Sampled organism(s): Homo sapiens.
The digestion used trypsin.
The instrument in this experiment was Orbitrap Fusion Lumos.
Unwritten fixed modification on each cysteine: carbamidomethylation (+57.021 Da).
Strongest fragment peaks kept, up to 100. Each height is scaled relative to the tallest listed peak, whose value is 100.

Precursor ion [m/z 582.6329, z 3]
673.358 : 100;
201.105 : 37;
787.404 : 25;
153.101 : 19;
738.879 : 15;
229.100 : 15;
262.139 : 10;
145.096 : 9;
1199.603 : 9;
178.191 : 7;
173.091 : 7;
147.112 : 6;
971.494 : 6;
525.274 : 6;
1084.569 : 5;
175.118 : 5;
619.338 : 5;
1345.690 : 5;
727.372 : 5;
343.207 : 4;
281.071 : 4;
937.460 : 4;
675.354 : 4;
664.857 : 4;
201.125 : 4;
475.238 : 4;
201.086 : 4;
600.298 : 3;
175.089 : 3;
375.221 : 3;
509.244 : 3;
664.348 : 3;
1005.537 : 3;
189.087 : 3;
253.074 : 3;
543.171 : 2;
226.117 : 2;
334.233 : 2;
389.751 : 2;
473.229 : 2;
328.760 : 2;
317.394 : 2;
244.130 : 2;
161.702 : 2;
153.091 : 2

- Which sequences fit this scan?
  ATPMPSRPSTTPFIDK
ID confidence: 0.99

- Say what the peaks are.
  145.096: a2 | 147.112: y1 | 173.091: b2 | 189.087: int. ST | 201.105: int. PM-CO | 229.100: int. PM | 244.130: y2-H2O | 262.139: y2 | 375.221: y3 | 525.274: y14³⁺ | 619.338: y5 | 664.348: y12-H2O²⁺ | 664.857: y12-NH3²⁺ | 673.358: y12²⁺ | 738.879: y13²⁺ | 787.404: y14²⁺ | 1005.537: y9 | 1345.690: y12